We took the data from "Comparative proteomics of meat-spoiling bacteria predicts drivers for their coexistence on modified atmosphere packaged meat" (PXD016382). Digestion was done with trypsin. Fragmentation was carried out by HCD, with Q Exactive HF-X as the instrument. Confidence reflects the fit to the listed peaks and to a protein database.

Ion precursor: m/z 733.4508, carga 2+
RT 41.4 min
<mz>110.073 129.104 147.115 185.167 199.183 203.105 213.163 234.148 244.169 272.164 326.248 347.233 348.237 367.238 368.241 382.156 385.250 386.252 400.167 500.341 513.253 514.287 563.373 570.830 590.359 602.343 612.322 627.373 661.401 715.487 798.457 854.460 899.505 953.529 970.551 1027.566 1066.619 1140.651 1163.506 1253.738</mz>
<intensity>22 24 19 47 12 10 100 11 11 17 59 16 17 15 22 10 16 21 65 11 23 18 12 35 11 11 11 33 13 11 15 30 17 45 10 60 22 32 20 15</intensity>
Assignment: VIIIGATHAGTATIK (0.99)
Mods: none
Molecular formula: C66H116N18O19
Mass error: +14.1 ppm
Share of listed intensity explained: 55%
Protein's organism: Leuconostoc gelidum
Precursor neutral mass: 1464.887 Da
Fragment matches:
147.115  y1
590.359  y6
661.401  y7
798.457  y8
899.505  y9
970.551  y10
1027.566  y11
514.287  y11^2+
1140.651  y12
570.830  y12^2+
1253.738  y13
627.373  y13^2+
213.163  b2
326.248  b3
129.104  y1-H2O
185.167  a2
110.073  imm H